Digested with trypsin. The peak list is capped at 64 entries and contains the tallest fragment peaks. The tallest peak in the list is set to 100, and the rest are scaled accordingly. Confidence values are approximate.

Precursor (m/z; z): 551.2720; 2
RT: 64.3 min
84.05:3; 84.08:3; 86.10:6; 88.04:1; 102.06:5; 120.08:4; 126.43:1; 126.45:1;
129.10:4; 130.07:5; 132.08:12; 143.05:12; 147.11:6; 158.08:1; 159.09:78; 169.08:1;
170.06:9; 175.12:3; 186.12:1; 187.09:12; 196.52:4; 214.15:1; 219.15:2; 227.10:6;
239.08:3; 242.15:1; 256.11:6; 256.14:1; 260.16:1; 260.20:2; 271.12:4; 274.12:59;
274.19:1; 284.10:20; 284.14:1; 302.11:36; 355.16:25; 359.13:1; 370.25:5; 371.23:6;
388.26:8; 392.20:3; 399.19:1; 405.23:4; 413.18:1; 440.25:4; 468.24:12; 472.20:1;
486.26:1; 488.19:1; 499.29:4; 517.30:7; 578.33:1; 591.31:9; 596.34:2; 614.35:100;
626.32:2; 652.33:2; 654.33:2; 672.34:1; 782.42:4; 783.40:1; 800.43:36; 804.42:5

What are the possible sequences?
DWWPEQLK, firm, 99%

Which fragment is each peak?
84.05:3 Imm-E-H2O; 84.08:3 Imm-K-NH3; 86.10:6 Imm-L/I; 88.04:1 a1; 102.06:5 Imm-E; 120.08:4 none; 126.43:1 none; 126.45:1 none;
129.10:4 y1-H2O; 130.07:5 none; 132.08:12 none; 143.05:12 none; 147.11:6 y1; 158.08:1 none; 159.09:78 Imm-W; 169.08:1 none;
170.06:9 none; 175.12:3 none; 186.12:1 none; 187.09:12 none; 196.52:4 none; 214.15:1 internal-QL-CO; 219.15:2 none; 227.10:6 internal-PE;
239.08:3 none; 242.15:1 internal-QL; 256.11:6 none; 256.14:1 none; 260.16:1 none; 260.20:2 y2; 271.12:4 none; 274.12:59 a2;
274.19:1 none; 284.10:20 b2-H2O; 284.14:1 internal-WP; 302.11:36 b2; 355.16:25 internal-PEQ; 359.13:1 none; 370.25:5 y3-H2O; 371.23:6 y3-NH3;
388.26:8 y3; 392.20:3 y6-NH3²⁺; 399.19:1 none; 405.23:4 none; 413.18:1 internal-WPE; 440.25:4 none; 468.24:12 internal-PEQL; 472.20:1 none;
486.26:1 none; 488.19:1 b3; 499.29:4 y4-H2O; 517.30:7 y4; 578.33:1 none; 591.31:9 none; 596.34:2 y5-H2O; 614.35:100 y5;
626.32:2 none; 652.33:2 none; 654.33:2 none; 672.34:1 none; 782.42:4 y6-H2O; 783.40:1 y6-NH3; 800.43:36 y6; 804.42:5 none

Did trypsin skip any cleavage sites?
No.

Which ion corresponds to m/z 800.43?
At m/z 800.43 the ion is y6, which denotes the last 6 residues (WPEQLK), charge 1+.

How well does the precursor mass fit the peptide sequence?
The computed m/z is 551.2718; the error is therefore +0.3 ppm.